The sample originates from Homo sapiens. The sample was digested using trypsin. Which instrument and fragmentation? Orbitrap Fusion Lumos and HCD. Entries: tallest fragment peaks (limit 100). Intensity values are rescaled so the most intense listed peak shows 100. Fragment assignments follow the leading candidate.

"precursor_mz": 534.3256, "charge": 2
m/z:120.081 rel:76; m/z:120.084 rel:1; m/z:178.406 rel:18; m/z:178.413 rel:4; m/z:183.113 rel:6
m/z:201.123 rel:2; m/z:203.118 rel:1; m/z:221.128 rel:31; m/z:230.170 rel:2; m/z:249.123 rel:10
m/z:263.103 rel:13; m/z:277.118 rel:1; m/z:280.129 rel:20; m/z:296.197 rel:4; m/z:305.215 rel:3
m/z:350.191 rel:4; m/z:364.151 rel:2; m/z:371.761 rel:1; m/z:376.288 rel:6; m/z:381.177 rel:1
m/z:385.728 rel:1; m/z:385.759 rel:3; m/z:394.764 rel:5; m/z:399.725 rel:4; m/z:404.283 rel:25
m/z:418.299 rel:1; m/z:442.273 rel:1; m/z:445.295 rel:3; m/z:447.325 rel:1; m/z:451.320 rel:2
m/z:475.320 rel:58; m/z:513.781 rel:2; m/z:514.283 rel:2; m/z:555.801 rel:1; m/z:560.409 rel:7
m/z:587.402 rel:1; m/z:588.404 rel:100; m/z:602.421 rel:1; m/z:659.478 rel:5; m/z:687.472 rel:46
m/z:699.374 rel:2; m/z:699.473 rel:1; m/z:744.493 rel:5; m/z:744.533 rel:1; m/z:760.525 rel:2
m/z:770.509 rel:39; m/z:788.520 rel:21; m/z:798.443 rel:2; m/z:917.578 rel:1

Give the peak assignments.
280.129: y2+ +FN, 381.177: y3+ +T, 404.283: b1+ +[+304.2071]-V, 475.320: b2+ +A, 588.404: b3+ +L, 687.472: b4+ +V, 788.520: b5+ +T, 263.103: y2-NH3+, 364.151: y3-NH3+, 770.509: b5-H2O+, 917.578: b6-H2O+, 376.288: a1+, 447.325: a2+, 560.409: a3+, 659.478: a4+, 760.525: a5+, 183.113: int VT-H2O, 201.123: int VT, 221.128: int TF-CO, 249.123: int TF, 120.081: imm(F), 305.215: tag ion

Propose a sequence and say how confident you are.
[+304.2071]-VALVTFN
Chance of being right: 95%

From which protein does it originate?
Cullin-associated NEDD8-dissociated protein 1 (CAND1, Q86VP6), residues 1025 to 1031.

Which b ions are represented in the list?
b1, b2, b3, b4 and b5.

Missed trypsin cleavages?
The peptide contains none.